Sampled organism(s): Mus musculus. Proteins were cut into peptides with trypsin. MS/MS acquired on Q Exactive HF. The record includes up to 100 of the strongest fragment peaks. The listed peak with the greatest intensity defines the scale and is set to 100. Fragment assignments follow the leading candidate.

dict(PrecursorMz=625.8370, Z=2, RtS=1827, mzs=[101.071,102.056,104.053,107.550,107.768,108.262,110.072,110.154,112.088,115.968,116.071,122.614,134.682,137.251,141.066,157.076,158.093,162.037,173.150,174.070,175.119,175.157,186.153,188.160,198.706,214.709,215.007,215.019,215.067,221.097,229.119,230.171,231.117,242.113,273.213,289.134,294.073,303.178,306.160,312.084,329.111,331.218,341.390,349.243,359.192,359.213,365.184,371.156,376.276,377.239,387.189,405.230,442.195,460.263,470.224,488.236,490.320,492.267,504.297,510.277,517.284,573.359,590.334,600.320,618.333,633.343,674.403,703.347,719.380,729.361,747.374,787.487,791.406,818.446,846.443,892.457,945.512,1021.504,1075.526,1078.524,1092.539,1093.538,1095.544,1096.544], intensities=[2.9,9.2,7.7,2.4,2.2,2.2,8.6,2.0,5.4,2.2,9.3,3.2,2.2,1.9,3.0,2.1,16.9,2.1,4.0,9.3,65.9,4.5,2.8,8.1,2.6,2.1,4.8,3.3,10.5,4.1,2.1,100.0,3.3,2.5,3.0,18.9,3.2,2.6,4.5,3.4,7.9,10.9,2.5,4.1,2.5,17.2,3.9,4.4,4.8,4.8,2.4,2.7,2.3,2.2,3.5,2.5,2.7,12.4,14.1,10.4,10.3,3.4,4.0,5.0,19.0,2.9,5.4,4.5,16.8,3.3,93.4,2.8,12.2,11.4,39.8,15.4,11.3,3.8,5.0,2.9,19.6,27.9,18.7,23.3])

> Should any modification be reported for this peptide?
Yes, a TMT 6/10/11-plex tag on the N-terminus.

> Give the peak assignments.
imm(E) (102.056), imm(M) (104.053), imm(R-NH3) (112.088), y1-NH3 (158.093), y1 (175.119), int EV (229.119), whole tag (230.171), int VM (231.117), y2-NH3 (289.134), y2 (306.160), a1 (331.218), b1 (359.213), int GTEV (387.189), y3 (405.230), b2 (460.263), y4 (504.297), b3 (517.284), a4 (590.334), b4-H2O (600.320), b4 (618.333), y5 (633.343), a5 (719.380), b5-H2O (729.361), b5 (747.374), y7 (791.406), a6 (818.446), b6 (846.443), y8 (892.457), b7 (945.512)

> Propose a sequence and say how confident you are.
(tmt)-ETGTEVVMR - high, 99%

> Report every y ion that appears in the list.
y1, y2, y3, y4, y5, y7 and y8.

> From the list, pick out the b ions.
b1, b2, b3, b4, b5, b6 and b7.

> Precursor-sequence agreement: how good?
The theoretical m/z is 625.8342, which gives an error of +4.4 ppm.

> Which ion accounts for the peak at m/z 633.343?
The peak at m/z 633.343 is y5: the last 5 residues (EVVMR), charge 1+.